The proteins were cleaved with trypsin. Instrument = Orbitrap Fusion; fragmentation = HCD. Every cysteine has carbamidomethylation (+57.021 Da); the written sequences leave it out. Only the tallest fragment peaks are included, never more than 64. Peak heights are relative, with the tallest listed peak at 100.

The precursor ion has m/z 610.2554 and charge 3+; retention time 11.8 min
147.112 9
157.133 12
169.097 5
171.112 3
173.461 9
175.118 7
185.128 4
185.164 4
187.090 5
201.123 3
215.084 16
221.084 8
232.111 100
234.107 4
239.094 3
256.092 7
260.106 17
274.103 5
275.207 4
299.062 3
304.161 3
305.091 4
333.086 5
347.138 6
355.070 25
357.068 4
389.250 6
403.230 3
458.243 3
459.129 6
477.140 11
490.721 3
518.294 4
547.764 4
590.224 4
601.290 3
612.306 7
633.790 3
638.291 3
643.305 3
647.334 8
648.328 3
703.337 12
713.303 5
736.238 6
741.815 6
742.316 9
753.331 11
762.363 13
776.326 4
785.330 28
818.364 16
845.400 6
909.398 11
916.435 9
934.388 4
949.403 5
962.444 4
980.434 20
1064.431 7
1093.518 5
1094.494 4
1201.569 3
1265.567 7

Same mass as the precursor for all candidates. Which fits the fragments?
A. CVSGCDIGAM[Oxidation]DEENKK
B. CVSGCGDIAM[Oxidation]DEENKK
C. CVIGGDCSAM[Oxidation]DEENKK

It's B: CVSGCGDIAM[Oxidation]DEENKK.

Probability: 0.99
Assigned peaks: 147.112 y1; 157.133 int IA-CO; 185.128 int IA; 232.111 a2; 260.106 b2; 275.207 y2; 305.091 int SGC; 333.086 int CGD; 347.138 b3; 389.250 y3; 490.721 y8++; 518.294 y4; 647.334 y5; 713.303 y12++; 736.238 b7; 741.815 y13++; 742.316 y13++ 13C; 753.331 y14-CH4SO++; 762.363 y6; 776.326 y14-H2O++; 785.330 y14++; 845.400 y7-CH4SO; 909.398 y7; 916.435 y8-CH4SO; 980.434 y8; 1093.518 y9; 1201.569 y11-CH4SO; 1265.567 y11